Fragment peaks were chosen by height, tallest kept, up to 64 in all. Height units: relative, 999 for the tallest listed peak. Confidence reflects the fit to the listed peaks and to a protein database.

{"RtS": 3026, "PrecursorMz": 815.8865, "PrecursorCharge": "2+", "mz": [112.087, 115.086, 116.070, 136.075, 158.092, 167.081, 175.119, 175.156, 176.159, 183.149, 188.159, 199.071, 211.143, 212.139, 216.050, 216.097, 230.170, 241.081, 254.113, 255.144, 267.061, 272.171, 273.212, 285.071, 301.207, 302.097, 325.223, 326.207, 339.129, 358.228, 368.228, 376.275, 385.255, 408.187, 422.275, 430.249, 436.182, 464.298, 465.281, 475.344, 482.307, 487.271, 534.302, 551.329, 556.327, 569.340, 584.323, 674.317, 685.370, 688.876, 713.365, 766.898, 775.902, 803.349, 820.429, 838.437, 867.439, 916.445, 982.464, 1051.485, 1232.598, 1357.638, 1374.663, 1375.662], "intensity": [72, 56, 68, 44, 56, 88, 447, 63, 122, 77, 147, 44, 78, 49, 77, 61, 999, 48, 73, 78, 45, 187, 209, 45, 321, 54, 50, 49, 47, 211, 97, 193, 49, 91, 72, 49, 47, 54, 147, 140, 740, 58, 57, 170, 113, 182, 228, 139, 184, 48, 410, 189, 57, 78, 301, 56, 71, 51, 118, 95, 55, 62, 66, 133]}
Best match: [TMT6plex]-AGPEEPGDS[Phospho]PPLR (0.99)
Mods: a TMT 6/10/11-plex tag on the N-terminus and phosphorylation on S9; Formula: C64[13C]4H109N17[15N]O26P; Explained intensity: 65%; Cleavages seen: 9 of 12; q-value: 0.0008; Taxon: Homo sapiens; Observed mass: 1629.758 Da; Stretches of unproven order: P3-E4, P6-G7, P11-L12
Peak identities:
ion	m/z
imm(R-NH3)	112.09
y(1)-NH3	158.09
y(1)	175.12
int(PL-CO)	183.15
int(PL)	211.14
intact tag	230.17
a(1)	273.21
b(1)	301.21
b(2)	358.23
y(3)-NH3	368.23
y(3)	385.26
y(4)-H2O	464.30
y(4)-NH3	465.28
y(4)	482.31
y(5)-H3PO4	551.33
a(4)	556.33
b(4)	584.32
a(5)	685.37
b(5)	713.37
parent-H3PO4++	766.90
y(7)-H2O	803.35
y(8)-H3PO4	820.43
b(7)	867.44
b(8)	982.46
b(9)-H3PO4	1051.49
y(12)-H3PO4	1232.60

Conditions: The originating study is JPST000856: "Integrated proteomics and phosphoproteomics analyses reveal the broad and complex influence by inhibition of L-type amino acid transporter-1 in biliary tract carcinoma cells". Sample organism: Homo sapiens. Recorded for this sample: strain: KKU-100; material: biliary tract cancer cells; extract: IMAC phosphopeptide enrichment. Enzyme used for proteolysis: trypsin. Acquisition instrument: Q Exactive.